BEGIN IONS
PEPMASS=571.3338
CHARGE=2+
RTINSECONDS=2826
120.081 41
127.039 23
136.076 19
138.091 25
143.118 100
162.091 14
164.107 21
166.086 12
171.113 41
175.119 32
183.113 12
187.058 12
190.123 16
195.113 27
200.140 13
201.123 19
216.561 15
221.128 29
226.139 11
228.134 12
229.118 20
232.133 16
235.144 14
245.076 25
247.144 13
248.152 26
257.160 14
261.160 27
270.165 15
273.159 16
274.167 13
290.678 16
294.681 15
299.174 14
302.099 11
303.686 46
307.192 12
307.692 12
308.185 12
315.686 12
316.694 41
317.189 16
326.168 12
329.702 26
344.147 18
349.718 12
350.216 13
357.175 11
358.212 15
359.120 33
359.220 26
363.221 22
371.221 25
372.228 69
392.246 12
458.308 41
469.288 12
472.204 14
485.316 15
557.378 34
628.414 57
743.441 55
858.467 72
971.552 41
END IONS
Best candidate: GILDDAVALVR (0.99)
Mods: none
Calculated monoisotopic mass: 1140.6503 Da
Intensity explained: 40%
Backbone bonds with an ion: 7 of 10
Observed mass: 1140.653 Da
Order taken from the database: G1-I2, A8-V10
Peak labels: 143.12: a2; 171.11: b2; 175.12: y1; 257.16: y2-NH3; 302.10: internal DDA; 344.15: internal LDD; 357.18: internal DAVA; 363.22: y7-H2O++; 372.23: y7++; 458.31: y4; 557.38: y5; 628.41: y6; 743.44: y7; 858.47: y8; 971.55: y9

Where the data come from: Sample conditions: organism: Alternaria alternata; material: resting conidia. Peptides were produced with trypsin as the protease. Which instrument? Q Exactive.